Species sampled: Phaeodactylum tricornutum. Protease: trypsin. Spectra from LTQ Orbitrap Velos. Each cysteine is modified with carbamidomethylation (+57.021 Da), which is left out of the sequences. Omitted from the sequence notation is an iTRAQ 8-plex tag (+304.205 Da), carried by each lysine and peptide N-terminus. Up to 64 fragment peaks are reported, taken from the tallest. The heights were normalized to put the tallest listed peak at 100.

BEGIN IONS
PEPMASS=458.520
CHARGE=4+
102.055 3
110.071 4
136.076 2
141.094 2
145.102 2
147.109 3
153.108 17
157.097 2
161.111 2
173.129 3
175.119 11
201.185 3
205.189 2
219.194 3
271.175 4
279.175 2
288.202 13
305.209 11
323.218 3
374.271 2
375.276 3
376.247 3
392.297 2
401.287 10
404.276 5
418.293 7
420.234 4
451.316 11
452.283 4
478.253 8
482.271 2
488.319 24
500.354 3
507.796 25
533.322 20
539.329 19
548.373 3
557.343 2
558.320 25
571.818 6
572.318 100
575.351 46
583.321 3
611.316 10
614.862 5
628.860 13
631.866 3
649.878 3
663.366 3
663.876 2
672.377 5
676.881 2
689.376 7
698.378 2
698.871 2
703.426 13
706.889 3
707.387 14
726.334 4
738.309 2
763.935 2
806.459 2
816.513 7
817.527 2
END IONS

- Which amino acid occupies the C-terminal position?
  R, arginine.

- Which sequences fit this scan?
  * IN(+0.98)IRPDEISSIIR, confident, 99%

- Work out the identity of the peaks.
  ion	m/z
Imm-E	102.055
y1	175.119
y2-NH3	271.175
y5-H2O++	279.175
y2	288.202
y3	401.287
b1	418.293
internal-N(+0.98)IRP	482.271
y4	488.319
b6++	507.796
b2	533.322
y5-H2O	557.343
y5-NH3	558.320
b7++	572.318
y5	575.351
b8++	628.860
y11++	649.878
b9-H2O++	663.366
b9++	672.377
y12-H2O++	698.378
y12-NH3++	698.871
b10-H2O++	706.889
y12++	707.387

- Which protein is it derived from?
  ATP synthase subunit alpha, chloroplastic (atpA, A0T0F1), residues 2 to 14.

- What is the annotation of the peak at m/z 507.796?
  The peak at m/z 507.796 is assigned to b6++, which represents the first 6 residues (INIRPD), charge 2+.